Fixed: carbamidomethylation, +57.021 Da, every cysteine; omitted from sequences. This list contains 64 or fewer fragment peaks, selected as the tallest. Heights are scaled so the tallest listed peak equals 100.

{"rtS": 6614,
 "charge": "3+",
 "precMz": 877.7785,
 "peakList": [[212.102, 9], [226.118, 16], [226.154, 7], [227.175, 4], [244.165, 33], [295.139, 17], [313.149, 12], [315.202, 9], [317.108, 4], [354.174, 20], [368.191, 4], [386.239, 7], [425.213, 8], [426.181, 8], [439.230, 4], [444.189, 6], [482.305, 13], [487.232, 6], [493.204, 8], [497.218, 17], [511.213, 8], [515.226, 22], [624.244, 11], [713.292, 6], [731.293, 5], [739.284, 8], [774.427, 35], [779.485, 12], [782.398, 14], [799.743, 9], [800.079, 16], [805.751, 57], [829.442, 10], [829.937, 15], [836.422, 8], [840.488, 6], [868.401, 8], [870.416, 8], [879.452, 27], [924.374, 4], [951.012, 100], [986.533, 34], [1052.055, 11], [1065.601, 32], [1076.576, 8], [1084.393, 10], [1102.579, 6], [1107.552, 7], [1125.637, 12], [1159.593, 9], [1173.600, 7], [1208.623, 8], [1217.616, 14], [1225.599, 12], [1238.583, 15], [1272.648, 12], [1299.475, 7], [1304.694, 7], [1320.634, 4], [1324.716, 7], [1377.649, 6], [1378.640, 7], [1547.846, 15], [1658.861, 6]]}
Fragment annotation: 951.01 is y19^2+ | 805.75 is y25^3+ | 774.43 is y16^2+ | 986.53 is y20^2+ | 244.17 is y2 | 1065.60 is y11 | 515.23 is int PGGTMA | 354.17 is int PQQ | 226.12 is int PQ | 1547.85 is y16 | 829.94 is y17-NH3^2+ | 313.15 is int PGGT | 1052.06 is y21^2+ | 315.20 is y3 | 212.10 is int PGG | 1159.59 is y24^2+ | 425.21 is int APQQ | 511.21 is b6-H2O | 386.24 is y4 | 226.15 is y2-H2O | 1102.58 is y22^2+ | 444.19 is int PGGTM | 713.29 is b8-H2O | 840.49 is y9 | 731.29 is b8
Peptide: ESPGGTMAPQQPEGAKPQAQAALAAPK
ID confidence: probable
Monoisotopic mass: 2630.3122 Da | Intensity explained: 57% | Bonds covered: 12 of 26 | Precursor neutral mass: 2630.314 Da

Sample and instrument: Taxonomy: Homo sapiens. The sample: strain: K562; treatment: none (nuclear proteome); extract: nuclear extract, FASP digest; method: label-free, SAX fractionation; fraction: SAX pH 11. How were the ions fragmented? By HCD.